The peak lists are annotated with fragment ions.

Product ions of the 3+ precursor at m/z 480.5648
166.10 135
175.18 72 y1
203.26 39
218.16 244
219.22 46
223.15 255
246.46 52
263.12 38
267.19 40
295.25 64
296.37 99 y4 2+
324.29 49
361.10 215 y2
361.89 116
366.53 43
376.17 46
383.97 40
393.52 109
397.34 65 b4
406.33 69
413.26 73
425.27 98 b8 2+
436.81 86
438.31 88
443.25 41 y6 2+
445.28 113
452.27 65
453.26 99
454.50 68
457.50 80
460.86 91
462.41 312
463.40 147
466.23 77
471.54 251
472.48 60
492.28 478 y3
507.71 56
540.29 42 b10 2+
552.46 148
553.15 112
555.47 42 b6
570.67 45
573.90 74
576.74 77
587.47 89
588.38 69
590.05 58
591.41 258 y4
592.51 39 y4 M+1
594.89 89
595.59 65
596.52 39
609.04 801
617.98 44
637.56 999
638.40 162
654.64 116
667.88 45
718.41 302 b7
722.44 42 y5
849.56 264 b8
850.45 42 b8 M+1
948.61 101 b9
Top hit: GPLESAYMVMWR
Probability: 99%
Could also be: none
Modified residues: none
Elemental formula: C65H98N16O17S2
Matched intensity: 27%
Bond coverage: 7 of 11
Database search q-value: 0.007
Source protein: AMP-dependent synthetase/ligase domain-containing protein (Tb06.4M18.120, Q584V5)

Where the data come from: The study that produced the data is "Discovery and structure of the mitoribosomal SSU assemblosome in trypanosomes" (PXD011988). This one is from Trypanosoma brucei brucei TREU927. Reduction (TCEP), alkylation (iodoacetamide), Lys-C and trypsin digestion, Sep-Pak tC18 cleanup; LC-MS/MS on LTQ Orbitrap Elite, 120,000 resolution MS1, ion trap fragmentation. Protein cleavage by trypsin. The data come from LTQ Orbitrap Elite. MS2 resolution: low (0.5 m/z tolerance).